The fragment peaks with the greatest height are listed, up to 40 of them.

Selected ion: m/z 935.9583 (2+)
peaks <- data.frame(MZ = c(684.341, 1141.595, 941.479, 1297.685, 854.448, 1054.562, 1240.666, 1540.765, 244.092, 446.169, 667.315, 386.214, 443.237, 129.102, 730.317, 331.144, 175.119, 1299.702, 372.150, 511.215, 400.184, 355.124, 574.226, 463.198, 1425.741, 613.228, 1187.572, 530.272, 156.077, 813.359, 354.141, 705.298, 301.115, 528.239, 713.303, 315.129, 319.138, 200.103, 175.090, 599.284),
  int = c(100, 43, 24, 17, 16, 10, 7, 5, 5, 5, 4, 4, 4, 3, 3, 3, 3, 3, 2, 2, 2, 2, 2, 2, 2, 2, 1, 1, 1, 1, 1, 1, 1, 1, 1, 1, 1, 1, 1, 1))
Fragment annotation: y1 (175.119) | y4 (386.214) | y5 (443.237) | y6 (530.272) | y8 (684.341) | y10 (854.448) | y11 (941.479) | y12 (1054.562) | y13 (1141.595) | y14 (1240.666) | y15 (1297.685) | y16 (1425.741) | y17 (1540.765) | b3 (331.144) | b4 (446.169) | b5 (574.226) | b7 (730.317) | b12 (1187.572) | y8-NH3 (667.315) | a2 (175.090) | internal AQ (200.103) | internal QD (244.092) | internal DQG (301.115) | internal AQD (315.129) | internal QDQ (372.150) | internal DQGV (400.184)
Putative IDs:
* MAQDQGVSLSGIPGSGPGGR | 0.99
Error: +0.9 ppm; Explained intensity: 92%; Cleavages seen: 13 of 19; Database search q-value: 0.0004; Order not shown by the fragments: M1-Q3, G11-I12, P13-G14, P17-G19

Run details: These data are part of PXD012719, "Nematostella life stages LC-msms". Biological source: Nematostella vectensis. The protein sample was treated with trypsin for digestion. Recorded on Q Exactive. The peak lists were processed by MaxQuant, which moves fragments of known charge to their 1+ m/z.